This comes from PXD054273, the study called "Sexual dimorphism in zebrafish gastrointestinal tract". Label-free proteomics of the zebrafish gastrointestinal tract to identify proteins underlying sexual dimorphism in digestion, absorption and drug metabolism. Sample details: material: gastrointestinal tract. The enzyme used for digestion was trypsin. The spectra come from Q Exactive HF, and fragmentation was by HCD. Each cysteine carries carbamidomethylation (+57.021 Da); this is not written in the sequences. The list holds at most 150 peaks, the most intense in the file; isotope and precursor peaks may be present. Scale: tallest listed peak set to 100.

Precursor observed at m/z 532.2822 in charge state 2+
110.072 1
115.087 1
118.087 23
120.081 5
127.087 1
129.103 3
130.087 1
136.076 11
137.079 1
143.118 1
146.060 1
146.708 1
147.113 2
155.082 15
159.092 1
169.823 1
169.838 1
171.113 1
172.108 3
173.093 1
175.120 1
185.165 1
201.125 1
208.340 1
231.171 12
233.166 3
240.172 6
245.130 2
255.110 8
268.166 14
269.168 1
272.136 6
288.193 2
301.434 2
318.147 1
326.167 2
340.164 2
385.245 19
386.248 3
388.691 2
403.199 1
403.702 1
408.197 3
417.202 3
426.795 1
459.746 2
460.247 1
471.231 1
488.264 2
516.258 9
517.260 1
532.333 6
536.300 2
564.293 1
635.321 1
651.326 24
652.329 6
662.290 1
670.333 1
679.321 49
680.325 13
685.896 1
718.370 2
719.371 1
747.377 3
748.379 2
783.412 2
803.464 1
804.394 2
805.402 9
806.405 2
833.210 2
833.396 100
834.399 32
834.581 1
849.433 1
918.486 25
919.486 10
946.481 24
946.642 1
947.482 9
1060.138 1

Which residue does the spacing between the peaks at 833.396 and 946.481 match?
The gap is 113.085, which matches leucine or isoleucine (L/I), residue mass 113.084.

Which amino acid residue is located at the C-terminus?
Valine, symbol V.

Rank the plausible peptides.
  DRPFYPGLV, probability 0.99

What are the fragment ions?
y1 +V at 118.09 | y2 +L at 231.17 | y3 +G at 288.19 | y4 +P at 385.25 | b2 +DR at 272.14 | b4 +PF at 516.26 | b5 +Y at 679.32 | b5^2 at 340.16 | b6^2 +P at 388.69 | b7 +G at 833.40 | b7^2 at 417.20 | b8 +L at 946.48 | b2-NH3 at 255.11 | b5-NH3 at 662.29 | b7-H2O^2 at 408.20 | a4 at 488.26 | a5 at 651.33 | a7 at 805.40 | a8 at 918.49 | PG-CO internal at 127.09 | GL-CO internal at 143.12 | PG internal at 155.08 | GL internal at 171.11 | PF internal at 245.13 | PGL internal at 268.17 | YPG internal at 318.15 | RPFY internal at 564.29 | Imm-F at 120.08 | Imm-Y at 136.08 | Imm-Y iso1 at 137.08 | PGL internal iso1 at 269.17 | y4 iso1 at 386.25 | b4 iso1 at 517.26 | a5 iso1 at 652.33 | b5 iso1 at 680.33 | a7 iso1 at 806.41 | b7 iso1 at 834.40 | a8 iso1 at 919.49 | b8 iso1 at 947.48

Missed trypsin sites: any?
None present.

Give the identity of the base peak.
The peak at m/z 833.396 comes from b7, that is, the first 7 residues (DRPFYPG), charge 1+.

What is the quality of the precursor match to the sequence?
Taking 532.2822 as the calculated m/z, the error equals 0.0 ppm.